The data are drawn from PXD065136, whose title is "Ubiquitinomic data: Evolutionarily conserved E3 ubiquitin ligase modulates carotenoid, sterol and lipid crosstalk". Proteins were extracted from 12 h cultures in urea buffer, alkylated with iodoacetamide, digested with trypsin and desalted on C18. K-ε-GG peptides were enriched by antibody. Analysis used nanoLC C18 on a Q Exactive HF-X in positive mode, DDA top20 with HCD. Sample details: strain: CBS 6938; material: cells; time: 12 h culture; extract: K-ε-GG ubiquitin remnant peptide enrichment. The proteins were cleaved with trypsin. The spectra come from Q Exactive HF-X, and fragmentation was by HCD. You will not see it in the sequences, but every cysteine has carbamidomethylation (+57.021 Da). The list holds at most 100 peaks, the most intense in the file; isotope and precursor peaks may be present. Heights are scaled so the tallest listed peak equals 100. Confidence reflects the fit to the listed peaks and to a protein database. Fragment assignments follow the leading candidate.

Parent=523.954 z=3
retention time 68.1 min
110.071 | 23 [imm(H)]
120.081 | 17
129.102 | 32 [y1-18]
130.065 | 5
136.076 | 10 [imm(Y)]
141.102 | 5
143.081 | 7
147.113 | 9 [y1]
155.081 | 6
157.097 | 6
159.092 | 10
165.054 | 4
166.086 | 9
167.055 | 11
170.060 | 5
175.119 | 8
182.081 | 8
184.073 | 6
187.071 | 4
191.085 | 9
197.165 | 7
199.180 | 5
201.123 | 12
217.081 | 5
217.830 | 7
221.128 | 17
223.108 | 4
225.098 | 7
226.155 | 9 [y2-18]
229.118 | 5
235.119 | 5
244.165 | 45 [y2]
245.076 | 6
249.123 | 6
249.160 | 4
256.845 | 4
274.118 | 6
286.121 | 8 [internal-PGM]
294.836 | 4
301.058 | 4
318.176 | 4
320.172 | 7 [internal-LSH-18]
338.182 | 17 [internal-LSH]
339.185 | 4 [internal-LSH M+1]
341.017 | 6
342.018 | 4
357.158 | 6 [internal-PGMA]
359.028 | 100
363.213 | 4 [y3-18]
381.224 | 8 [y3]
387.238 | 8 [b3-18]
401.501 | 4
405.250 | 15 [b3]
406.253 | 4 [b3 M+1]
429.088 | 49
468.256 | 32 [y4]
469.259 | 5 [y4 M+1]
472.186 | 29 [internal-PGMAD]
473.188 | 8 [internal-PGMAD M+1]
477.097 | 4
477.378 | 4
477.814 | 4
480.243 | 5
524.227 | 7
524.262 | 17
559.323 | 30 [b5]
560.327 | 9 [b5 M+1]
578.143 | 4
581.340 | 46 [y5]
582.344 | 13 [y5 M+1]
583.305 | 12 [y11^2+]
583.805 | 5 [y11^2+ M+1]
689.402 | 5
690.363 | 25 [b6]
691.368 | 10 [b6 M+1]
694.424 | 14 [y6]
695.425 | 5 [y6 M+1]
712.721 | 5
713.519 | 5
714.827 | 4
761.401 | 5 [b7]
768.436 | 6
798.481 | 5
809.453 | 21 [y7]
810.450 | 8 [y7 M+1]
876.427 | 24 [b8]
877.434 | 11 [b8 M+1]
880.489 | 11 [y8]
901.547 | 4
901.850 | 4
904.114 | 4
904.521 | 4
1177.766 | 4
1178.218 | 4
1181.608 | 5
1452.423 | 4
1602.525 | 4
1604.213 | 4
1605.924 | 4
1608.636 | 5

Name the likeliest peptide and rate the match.
KYLPGMADILSHPK [0.99]

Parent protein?
Spermidine synthase (A0A0F7SNB1), residues 128 to 141.